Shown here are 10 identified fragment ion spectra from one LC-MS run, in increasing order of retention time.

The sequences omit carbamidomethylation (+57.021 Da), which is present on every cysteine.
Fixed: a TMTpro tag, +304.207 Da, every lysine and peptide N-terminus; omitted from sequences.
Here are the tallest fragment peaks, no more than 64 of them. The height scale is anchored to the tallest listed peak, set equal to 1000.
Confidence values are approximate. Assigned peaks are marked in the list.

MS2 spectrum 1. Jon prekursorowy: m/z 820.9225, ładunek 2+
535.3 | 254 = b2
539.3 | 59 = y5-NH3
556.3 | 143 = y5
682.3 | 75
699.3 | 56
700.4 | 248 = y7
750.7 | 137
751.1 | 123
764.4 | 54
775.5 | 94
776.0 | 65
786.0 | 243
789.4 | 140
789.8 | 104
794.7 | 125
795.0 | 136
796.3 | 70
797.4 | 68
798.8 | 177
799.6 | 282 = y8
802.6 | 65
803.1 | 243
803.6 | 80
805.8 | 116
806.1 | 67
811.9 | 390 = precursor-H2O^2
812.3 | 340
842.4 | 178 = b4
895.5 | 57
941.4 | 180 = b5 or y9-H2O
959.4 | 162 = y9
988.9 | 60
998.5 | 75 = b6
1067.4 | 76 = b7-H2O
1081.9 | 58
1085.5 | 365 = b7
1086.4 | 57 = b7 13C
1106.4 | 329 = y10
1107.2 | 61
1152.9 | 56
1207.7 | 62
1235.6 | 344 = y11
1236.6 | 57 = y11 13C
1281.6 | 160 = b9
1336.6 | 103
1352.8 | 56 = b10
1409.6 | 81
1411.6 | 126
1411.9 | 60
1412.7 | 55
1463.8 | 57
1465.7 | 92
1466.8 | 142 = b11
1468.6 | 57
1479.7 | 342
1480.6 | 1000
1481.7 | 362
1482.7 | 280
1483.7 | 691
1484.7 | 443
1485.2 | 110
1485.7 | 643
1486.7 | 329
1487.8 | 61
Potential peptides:
#1 TEFCVGSPVANR [confident]
Formula: C64[13C]7H114N18[15N]2O22S

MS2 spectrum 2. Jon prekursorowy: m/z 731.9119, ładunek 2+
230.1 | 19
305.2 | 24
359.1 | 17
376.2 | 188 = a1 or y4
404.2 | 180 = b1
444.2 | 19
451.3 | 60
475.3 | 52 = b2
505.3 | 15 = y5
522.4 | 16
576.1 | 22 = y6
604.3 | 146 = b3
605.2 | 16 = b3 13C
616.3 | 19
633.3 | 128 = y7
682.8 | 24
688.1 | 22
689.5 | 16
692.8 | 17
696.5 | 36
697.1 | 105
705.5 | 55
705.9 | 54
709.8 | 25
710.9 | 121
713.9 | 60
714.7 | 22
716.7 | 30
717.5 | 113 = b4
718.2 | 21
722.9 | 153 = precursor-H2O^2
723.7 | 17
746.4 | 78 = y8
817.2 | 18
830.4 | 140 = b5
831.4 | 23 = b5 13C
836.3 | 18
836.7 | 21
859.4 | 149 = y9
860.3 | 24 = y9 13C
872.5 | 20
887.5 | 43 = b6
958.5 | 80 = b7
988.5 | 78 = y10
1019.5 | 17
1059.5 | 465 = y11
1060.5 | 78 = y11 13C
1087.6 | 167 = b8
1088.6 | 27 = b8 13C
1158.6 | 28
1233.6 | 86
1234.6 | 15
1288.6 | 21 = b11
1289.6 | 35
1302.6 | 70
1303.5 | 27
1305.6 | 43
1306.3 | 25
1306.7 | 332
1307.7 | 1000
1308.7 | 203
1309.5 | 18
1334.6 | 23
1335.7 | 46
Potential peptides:
#1 VAELIGAEGSGR [confident]
Formula: C56[13C]7H108N16[15N]2O21

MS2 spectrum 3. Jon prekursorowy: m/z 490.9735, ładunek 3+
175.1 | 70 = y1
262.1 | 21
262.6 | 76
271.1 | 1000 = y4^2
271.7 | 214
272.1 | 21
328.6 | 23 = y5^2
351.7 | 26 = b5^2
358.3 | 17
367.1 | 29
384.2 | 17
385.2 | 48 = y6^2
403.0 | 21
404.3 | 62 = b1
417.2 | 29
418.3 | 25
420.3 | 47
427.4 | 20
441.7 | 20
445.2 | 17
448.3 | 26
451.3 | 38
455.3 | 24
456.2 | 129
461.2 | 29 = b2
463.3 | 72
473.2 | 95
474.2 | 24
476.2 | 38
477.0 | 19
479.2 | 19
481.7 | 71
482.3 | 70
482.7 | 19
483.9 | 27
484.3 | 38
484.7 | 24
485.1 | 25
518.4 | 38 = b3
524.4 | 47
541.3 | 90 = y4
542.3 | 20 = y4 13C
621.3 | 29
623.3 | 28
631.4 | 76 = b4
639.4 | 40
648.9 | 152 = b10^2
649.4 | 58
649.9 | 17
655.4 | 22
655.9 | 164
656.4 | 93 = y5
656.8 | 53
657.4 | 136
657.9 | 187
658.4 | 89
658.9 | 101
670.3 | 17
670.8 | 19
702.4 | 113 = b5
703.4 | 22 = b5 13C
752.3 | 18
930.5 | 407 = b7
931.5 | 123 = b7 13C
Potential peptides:
#1 VGGLAIDPLRR [confident]
Formula: C59[13C]7H116N18[15N]2O17

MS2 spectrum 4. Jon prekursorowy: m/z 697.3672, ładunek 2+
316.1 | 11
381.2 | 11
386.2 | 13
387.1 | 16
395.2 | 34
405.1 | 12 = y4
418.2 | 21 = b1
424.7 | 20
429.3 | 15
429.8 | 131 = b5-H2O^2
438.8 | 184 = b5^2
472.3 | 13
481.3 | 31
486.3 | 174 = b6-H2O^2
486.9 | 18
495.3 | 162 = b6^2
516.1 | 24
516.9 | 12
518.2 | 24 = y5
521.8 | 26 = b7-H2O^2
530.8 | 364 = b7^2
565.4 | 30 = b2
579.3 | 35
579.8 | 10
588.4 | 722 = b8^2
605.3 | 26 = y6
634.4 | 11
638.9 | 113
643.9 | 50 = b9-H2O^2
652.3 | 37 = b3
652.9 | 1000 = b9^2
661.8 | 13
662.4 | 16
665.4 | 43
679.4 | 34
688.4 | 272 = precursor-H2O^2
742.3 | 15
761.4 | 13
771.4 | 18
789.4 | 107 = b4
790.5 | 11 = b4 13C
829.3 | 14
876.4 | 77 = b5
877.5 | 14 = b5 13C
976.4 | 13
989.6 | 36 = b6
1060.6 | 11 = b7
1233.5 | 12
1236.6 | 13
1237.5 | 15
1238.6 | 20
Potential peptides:
#1 LFSHSLADEA [confident]
Formula: C56[13C]7H97N13[15N]2O20

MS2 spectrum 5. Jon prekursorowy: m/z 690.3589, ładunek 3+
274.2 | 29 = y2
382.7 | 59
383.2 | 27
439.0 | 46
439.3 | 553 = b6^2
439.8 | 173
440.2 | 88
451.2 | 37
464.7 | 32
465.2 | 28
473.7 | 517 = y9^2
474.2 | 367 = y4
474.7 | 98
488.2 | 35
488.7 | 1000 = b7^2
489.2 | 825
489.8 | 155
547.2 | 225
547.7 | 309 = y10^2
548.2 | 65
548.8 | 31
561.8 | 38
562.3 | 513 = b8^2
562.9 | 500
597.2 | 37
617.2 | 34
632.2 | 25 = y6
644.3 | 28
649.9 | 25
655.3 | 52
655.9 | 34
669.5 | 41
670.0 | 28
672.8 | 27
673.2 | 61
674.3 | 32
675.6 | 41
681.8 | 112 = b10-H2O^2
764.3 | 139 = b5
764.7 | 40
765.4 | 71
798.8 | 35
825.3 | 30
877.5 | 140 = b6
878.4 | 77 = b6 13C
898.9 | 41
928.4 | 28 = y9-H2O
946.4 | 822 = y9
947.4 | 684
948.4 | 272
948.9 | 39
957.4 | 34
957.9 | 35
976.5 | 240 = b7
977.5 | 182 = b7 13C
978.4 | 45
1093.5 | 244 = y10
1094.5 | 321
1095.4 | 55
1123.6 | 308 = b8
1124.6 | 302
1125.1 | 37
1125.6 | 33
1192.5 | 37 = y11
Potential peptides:
#1 SATAELVFPCGGTAEVR [fairly confident]
Formula: C83[13C]7H146N22[15N]2O29S

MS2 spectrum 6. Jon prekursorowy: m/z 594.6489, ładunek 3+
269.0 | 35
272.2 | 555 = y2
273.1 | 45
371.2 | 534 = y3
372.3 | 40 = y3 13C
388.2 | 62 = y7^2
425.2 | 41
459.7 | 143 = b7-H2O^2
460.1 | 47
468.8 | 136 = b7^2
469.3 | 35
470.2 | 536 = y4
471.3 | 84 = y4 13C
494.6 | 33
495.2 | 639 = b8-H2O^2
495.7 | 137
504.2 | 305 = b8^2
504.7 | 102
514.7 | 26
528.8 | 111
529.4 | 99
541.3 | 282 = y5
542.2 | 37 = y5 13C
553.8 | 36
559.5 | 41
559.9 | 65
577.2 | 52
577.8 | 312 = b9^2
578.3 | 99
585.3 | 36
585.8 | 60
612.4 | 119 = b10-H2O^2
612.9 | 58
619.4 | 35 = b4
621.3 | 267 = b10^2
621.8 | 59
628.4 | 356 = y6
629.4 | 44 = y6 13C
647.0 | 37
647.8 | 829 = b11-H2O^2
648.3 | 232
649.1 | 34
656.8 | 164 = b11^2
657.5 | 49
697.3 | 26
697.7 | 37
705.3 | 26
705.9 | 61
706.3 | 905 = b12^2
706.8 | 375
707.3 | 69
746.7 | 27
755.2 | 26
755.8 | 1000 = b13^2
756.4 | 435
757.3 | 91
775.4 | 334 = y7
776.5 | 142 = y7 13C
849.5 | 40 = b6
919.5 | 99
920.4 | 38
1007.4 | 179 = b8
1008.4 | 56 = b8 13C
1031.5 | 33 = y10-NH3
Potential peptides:
#1 GSGIDDSAFSAVVPR [confident]
Formula: C71[13C]7H125N19[15N]2O26

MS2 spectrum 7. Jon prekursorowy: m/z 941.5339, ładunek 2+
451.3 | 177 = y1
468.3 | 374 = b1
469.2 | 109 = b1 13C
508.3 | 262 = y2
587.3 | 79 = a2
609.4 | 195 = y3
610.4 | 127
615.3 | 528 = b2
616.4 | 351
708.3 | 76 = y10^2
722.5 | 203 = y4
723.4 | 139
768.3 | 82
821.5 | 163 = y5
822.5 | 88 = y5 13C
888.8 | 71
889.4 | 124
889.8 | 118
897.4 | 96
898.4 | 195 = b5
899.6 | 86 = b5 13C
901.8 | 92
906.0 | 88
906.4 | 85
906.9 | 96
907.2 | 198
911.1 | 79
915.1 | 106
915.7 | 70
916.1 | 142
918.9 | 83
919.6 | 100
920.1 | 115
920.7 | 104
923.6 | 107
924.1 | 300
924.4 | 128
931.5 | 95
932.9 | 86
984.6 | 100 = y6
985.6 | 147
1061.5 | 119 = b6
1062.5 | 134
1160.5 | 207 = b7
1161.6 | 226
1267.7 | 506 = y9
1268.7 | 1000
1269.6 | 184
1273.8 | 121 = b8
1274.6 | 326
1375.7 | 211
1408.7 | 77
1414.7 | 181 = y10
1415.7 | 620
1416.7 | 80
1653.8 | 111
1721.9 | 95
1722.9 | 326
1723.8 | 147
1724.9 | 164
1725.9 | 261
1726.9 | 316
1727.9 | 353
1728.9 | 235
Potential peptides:
#1 YFPGEYVLTGK [confident]
Formula: C78[13C]14H138N14[15N]4O23

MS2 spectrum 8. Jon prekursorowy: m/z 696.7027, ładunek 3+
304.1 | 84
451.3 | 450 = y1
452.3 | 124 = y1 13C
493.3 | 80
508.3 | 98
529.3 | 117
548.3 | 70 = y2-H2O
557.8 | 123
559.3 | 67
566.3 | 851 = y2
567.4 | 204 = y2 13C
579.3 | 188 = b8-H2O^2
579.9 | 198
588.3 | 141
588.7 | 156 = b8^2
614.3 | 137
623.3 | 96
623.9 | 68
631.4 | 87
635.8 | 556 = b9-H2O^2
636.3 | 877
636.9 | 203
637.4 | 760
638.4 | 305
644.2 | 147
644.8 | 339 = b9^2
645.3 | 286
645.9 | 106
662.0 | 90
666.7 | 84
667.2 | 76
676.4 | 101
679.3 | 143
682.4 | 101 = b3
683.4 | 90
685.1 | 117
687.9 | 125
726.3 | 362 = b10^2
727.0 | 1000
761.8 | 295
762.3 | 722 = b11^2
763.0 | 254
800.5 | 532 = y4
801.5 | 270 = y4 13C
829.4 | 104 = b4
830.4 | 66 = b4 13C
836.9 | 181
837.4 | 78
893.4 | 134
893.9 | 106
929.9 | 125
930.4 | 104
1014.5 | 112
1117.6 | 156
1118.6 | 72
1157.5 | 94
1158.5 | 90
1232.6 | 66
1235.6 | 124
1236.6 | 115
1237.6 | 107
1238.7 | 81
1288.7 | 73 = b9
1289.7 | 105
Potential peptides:
#1 VMFFGSDSLYADK [confident]
Formula: C84[13C]14H148N16[15N]4O27S

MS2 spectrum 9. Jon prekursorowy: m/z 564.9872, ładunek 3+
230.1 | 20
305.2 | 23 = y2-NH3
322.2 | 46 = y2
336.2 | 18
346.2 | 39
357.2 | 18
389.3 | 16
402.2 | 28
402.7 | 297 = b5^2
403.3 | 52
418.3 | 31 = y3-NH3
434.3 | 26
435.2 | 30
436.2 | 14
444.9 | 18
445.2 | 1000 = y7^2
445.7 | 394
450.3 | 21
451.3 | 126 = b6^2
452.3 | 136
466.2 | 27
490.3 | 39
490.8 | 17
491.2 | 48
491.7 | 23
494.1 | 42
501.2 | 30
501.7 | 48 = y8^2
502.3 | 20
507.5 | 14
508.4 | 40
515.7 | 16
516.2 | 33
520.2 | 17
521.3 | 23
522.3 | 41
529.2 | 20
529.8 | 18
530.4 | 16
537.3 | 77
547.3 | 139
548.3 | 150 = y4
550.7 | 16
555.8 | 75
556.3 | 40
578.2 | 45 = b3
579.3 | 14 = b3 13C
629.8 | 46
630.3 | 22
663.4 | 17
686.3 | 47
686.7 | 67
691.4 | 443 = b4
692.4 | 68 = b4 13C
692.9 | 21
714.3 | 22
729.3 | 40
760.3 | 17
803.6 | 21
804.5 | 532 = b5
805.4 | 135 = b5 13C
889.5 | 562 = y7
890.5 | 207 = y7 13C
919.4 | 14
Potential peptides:
#1 SADLLPEDLIFR [confident]
Formula: C71[13C]7H126N16[15N]2O23

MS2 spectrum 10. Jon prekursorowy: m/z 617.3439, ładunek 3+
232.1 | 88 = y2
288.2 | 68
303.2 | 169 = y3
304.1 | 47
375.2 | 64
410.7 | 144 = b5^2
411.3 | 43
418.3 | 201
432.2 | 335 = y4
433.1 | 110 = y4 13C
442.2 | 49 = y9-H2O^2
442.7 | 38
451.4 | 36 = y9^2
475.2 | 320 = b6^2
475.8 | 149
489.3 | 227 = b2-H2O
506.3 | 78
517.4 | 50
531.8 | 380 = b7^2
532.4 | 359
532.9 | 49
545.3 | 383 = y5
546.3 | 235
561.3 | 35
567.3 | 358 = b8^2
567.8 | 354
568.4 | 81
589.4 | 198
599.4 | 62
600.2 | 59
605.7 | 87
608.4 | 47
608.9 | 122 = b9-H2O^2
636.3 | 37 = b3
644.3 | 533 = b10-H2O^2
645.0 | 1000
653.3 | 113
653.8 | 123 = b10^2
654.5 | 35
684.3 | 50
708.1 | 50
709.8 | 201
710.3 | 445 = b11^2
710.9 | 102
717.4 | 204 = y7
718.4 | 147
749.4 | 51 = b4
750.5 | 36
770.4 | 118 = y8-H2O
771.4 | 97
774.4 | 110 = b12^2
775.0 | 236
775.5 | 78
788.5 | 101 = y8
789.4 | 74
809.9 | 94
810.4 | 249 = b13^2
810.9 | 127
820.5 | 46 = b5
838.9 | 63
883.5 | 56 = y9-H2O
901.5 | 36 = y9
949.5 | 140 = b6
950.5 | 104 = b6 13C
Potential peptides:
#1 TTELAELATALEAGR [confident]
Formula: C73[13C]7H137N19[15N]2O28

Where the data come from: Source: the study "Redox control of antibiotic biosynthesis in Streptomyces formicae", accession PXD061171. Sample from Streptomyces formicae. Sample conditions: material: whole-cell biomass; medium: SFM agar; time: 5 days growth. Protease: trypsin. For these measurements the instrument was Orbitrap Eclipse and fragmentation was done by CID. The fragment scans are low resolution (about ±0.5 m/z).